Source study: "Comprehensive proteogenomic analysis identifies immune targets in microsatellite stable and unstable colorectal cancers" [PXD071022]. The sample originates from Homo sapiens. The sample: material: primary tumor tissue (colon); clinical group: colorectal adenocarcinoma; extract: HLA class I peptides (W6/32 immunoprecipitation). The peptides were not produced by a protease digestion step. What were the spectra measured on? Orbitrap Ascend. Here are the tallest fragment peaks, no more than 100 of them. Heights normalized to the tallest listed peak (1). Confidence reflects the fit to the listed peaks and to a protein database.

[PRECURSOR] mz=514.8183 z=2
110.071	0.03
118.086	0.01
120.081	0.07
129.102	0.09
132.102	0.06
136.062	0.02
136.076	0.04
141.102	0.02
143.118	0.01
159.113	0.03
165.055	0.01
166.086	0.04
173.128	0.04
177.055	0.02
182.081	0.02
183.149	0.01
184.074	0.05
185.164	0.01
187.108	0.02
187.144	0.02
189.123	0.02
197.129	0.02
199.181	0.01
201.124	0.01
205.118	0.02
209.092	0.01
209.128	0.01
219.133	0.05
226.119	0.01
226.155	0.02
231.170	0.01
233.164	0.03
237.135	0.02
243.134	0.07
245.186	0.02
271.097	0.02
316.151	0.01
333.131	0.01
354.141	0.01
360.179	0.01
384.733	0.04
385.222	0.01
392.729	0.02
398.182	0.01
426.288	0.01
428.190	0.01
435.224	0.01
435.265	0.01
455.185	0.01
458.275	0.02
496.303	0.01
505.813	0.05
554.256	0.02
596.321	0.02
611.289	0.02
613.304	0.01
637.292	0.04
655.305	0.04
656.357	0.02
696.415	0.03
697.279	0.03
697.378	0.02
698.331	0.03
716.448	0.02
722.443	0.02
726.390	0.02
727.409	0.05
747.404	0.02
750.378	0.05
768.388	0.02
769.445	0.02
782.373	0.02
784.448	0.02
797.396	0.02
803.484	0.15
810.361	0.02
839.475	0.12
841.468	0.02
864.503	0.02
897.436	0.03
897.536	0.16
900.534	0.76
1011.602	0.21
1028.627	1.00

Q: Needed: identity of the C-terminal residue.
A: It is leucine or isoleucine (L/I).

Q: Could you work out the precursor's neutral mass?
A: 1027.622 Da; that is (m/z − 1.00728) times 2.

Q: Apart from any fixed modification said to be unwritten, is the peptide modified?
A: No reportable modification.

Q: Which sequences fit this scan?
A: KPSARMLLL
Confidence: secure
Other possibilities: n/a

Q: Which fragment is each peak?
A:
132.102	y1
209.128	b2-NH3
226.155	b2
245.186	y2
392.729	b7++
505.813	precursor-H2O++
656.357	internal-PSARML
716.448	y6
784.448	b7
803.484	y7
897.536	b8
900.534	y8
1028.627	precursor

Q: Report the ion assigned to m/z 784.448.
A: mz=784.448; ion=b7; description=the first 7 residues (KPSARML), charge 1+

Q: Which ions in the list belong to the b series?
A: b2, b7 and b8.